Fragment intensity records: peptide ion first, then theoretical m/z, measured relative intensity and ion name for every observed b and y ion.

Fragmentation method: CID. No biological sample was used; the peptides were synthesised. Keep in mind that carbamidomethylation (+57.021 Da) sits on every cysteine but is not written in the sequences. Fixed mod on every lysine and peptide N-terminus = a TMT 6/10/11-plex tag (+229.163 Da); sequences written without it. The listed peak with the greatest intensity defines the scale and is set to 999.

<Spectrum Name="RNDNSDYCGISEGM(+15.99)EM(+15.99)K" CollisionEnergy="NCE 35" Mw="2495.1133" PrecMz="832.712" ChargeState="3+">
<MZ>308.174 376.276 408.712 466.225 523.311 615.341 627.772 652.354 656.283 712.825 756.341 783.346 799.389 820.862 849.373 856.411 922.891 931.443 987.412 1072.485 1565.685</MZ>
<ab>250 166 83 999 83 250 83 83 333 416 250 83 166 666 166 250 83 166 166 250 166</ab>
<ann>"b(3)^2+" "y(1)" "b(5)^2+" "b(6)^2+" "y(2)" "b(3)" "b(8)^2+" "y(3)" "b(9)^2+" "b(10)^2+" "b(11)^2+" "y(11)^2+" "y(4)" "b(12)^2+" "b(13)^2+" "y(5)" "b(14)^2+" "b(6)" "b(15)^2+" "y(7)" "y(11)"</ann>
</Spectrum>

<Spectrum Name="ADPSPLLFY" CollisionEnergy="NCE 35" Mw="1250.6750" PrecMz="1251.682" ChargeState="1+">
<MZ>416.234 513.287 600.319 652.370 697.372 810.456 836.455 923.540 951.482 1070.608</MZ>
<ab>659 20 200 90 10 360 220 779 50 999</ab>
<ann>"b(2)" "b(3)" "b(4)" "y(5)" "b(5)" "b(6)" "y(7)" "b(7)" "y(8)" "b(8)"</ann>
</Spectrum>

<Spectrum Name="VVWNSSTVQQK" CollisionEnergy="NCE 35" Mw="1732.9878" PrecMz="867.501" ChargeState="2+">
<MZ>329.239 376.276 416.758 428.307 460.274 503.790 504.334 560.812 614.386 632.393 653.851 703.385 728.429 731.461 815.461 832.509 902.493 919.541 1003.541 1006.573 1102.609 1120.616 1230.668 1306.695 1358.727 1405.764</MZ>
<ab>592 962 111 740 111 74 370 74 481 666 74 333 444 333 444 518 259 370 222 592 481 777 259 999 333 740</ab>
<ann>"b(1)" "y(1)" "y(5)^2+" "b(2)" "y(6)^2+" "y(7)^2+" "y(2)" "y(8)^2+" "b(3)" "y(3)" "y(9)^2+" "y(10)^2+" "b(4)" "y(4)" "b(5)" "y(5)" "b(6)" "y(6)" "b(7)" "y(7)" "b(8)" "y(8)" "b(9)" "y(9)" "b(10)" "y(10)"</ann>
</Spectrum>

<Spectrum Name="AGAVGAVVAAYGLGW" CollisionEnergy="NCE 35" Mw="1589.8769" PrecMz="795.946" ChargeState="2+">
<MZ>262.119 301.207 432.224 528.334 585.356 595.287 656.393 666.325 737.362 755.461 836.430 854.530 925.567 935.499 996.604 1063.557 1159.667 1162.625 1216.689</MZ>
<ab>55 111 222 111 111 500 333 444 610 888 222 610 333 111 999 111 832 55 222</ab>
<ann>"y(2)" "b(1)" "y(4)" "b(4)" "b(5)" "y(5)" "b(6)" "y(6)" "y(7)" "b(7)" "y(8)" "b(8)" "b(9)" "y(9)" "b(10)" "y(11)" "b(11)" "y(12)" "b(12)"</ann>
</Spectrum>

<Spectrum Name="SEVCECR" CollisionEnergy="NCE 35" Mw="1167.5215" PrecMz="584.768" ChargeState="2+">
<MZ>175.119 317.202 335.150 426.671 446.245 464.192 545.313 624.223 705.344 723.291 834.386 852.334 994.417</MZ>
<ab>60 50 869 10 300 40 250 40 280 230 999 90 170</ab>
<ann>"y(1)" "b(1)" "y(2)" "y(6)^2+" "b(2)" "y(3)" "b(3)" "y(4)" "b(4)" "y(5)" "b(5)" "y(6)" "b(6)"</ann>
</Spectrum>